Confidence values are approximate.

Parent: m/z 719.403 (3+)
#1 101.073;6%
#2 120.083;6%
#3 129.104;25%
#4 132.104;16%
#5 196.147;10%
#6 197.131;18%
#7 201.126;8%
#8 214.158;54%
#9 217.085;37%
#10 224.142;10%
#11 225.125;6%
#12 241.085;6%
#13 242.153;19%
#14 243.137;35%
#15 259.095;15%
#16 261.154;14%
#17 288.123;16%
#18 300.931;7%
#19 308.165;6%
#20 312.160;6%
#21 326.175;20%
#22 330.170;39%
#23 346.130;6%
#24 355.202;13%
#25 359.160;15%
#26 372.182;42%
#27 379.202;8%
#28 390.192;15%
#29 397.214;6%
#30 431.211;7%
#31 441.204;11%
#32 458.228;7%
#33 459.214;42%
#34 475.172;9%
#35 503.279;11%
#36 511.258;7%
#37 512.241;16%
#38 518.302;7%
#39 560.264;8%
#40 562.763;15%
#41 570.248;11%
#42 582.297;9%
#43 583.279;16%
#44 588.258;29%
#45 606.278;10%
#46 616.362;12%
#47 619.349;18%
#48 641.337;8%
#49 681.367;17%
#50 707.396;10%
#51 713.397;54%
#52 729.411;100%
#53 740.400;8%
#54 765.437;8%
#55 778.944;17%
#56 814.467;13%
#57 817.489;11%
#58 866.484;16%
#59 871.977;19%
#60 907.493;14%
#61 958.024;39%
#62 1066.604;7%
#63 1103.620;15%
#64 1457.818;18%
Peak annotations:
- 518.30: y6
- 619.35: y7
- 817.49: y9
- 1103.62: y12
- 616.36: y13^2+
- 1457.82: y15
- 729.41: y15^2+
- 778.94: y16^2+
- 814.47: y17^2+
- 871.98: y18^2+
- 907.49: y19^2+
- 958.02: y20^2+
- 242.15: b2
- 129.10: y1-H2O
- 224.14: b2-H2O
- 225.13: b2-NH3
- 326.18: b3-NH3
- 397.21: b4-NH3
- 511.26: b5-H2O
- 512.24: b5-NH3
- 582.30: b6-H2O
- 583.28: b6-NH3
- 681.37: b7-H2O
- 101.07: a1
- 214.16: a2
- 713.40: precursor-H2O^3+
- 197.13: VP internal
- 201.13: VT internal
- 288.12: TAD internal
- 355.20: PEK internal
- 359.16: TADA internal
- 641.34: PEKGTQ internal
ID: QITADAVPEKGTQVVTSGLGGK, probability 0.99
Modified residues: none
Theoretical neutral mass: 2155.1485 Da
Matched intensity: 57%
Cleavages seen: 11 of 21
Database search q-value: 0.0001
From protein: Cell shape-determining protein MreC (mreC, A0AAW9K013)
Species: Carnobacterium maltaromaticum
Observed mass: 2155.187 Da

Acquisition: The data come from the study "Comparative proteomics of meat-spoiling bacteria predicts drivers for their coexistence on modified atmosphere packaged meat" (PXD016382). The sample: material: bacterial cells; medium: meat simulation medium; time: exponential growth phase. Enzyme: trypsin. Spectra were recorded on Q Exactive HF-X using HCD fragmentation.